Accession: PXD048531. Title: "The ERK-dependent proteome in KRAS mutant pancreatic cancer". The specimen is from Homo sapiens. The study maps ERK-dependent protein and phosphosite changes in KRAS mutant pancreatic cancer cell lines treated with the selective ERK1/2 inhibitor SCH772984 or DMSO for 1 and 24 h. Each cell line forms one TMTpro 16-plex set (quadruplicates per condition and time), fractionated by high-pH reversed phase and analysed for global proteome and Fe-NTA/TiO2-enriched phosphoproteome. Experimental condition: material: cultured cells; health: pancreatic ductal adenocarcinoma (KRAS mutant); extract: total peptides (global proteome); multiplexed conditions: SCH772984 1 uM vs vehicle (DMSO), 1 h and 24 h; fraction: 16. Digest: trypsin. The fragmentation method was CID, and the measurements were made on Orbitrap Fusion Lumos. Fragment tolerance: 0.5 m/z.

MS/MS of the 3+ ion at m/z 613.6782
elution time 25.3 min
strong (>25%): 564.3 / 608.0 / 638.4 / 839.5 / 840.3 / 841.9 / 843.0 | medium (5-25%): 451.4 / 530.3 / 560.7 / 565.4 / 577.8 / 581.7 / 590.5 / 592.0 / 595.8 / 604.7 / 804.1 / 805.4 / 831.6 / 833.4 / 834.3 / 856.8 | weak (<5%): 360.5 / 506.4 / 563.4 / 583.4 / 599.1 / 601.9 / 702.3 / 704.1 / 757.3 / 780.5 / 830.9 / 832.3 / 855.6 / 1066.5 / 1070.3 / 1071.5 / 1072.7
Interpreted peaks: {"451.4": "y1", "564.3": "y2", "780.5": "y4", "506.4": "b2", "563.4": "b3", "360.5": "b4++", "530.3": "b7++", "638.4": "b9++", "608.0": "precursor-H2O+++", "565.4": "y2 13C"}
Best candidate: [TMTpro]-SNGRPNETDIK[TMTpro] 0.98
Molecular formula: C65[13C]14H133N19[15N]4O26
Precursor error: -0.8 ppm
Intensity explained: 26%
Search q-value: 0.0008
Measured neutral mass: 1838.013 Da